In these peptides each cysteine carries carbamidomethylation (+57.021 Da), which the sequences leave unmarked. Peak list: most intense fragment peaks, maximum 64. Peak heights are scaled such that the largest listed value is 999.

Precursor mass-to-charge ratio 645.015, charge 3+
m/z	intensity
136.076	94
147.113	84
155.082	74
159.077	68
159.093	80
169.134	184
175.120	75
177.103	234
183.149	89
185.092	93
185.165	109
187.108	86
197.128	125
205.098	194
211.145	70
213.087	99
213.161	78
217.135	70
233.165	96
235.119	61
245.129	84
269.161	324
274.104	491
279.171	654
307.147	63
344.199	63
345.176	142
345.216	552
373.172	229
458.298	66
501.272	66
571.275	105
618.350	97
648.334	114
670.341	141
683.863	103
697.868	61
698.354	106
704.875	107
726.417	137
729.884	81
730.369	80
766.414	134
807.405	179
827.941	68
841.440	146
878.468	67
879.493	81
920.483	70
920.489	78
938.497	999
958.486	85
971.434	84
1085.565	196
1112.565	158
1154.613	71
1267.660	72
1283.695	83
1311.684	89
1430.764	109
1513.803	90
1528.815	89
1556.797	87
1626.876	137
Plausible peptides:
#1 TGDVKPEEDKVLFPVFL 99%
Modified residues: none
Molecular formula: C91H141N19O27
Backbone bonds with an ion: 8 of 16
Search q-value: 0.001
From protein: Aminopeptidase (SMACR_00380, A0A8S8ZP02)
Position in protein: 587-603
Taxon: Sordaria macrospora
Peptide ends: one end was not made by the enzyme
Order not shown by the fragments: T1-G2, P6-D9, K10-L12, P14-V15, F16-L17
Fragment assignments:
159.077  b2
274.104  b3
279.171  y2
344.199  internal-FPV
345.176  a4
373.172  b4
501.272  b5
729.884  b13^2
827.941  b15^2
971.434  b9
1283.695  a12
1311.684  b12

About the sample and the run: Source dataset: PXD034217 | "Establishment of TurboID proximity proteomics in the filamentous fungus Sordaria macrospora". Species sampled: Sordaria macrospora. Enzymatic digestion was performed using trypsin. Recorded on Q Exactive HF. The peak lists were processed by MaxQuant, which moves fragments of known charge to their 1+ m/z.